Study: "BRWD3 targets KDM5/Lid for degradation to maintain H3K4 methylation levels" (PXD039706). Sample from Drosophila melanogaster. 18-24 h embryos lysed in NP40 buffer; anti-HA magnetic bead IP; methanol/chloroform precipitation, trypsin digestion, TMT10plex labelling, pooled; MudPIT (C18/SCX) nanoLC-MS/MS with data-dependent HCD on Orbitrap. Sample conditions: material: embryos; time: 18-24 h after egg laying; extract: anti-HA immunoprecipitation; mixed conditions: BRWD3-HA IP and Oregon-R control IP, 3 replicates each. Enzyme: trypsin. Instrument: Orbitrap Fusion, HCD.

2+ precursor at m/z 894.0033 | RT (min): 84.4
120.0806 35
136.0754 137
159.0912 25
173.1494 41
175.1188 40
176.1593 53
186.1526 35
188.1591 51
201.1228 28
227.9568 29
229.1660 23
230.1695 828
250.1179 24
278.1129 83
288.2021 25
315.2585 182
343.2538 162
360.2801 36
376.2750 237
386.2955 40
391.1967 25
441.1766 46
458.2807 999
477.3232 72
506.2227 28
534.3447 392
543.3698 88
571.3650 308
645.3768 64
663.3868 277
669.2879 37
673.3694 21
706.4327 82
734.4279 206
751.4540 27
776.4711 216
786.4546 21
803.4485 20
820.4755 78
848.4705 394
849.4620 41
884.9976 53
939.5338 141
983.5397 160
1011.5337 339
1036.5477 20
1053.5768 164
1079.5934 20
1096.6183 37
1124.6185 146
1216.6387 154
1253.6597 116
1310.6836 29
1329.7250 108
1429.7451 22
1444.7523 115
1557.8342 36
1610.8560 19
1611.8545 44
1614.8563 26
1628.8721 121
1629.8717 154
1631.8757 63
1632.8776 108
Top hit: (+229.16)-IDIYNYIEGTK(+229.16) (99%)
Mods: a TMT 6/10/11-plex tag on the N-terminus and a TMT 6/10/11-plex tag on K11
Elemental formula: C77[13C]8H133N15[15N]2O24
Monoisotopic mass: 1785.9918 Da
Share of listed intensity explained: 84%
Backbone bonds with an ion: 10 of 10
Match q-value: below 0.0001
Neutral mass: 1785.992 Da
Order not shown by the fragments: none
Labelled peaks:
136.0754 Imm-Y
230.1695 whole tag
250.1179 int. YN-CO
278.1129 int. YN
315.2585 a1
343.2538 b1
376.2750 y1
391.1967 int. IYN
441.1766 int. YNY
458.2807 b2
477.3232 y2
506.2227 int. DIYN
534.3447 y3
543.3698 a3
571.3650 b3
645.3768 y4-H2O
663.3868 y4
706.4327 a4
734.4279 b4
776.4711 y5
820.4755 a5
848.4705 b5
884.9976 precursor-H2O^2
939.5338 y6
983.5397 a6
1011.5337 b6
1036.5477 y7-NH3
1053.5768 y7
1096.6183 a7
1124.6185 b7
1216.6387 y8
1253.6597 b8
1310.6836 b9
1329.7250 y9
1444.7523 y10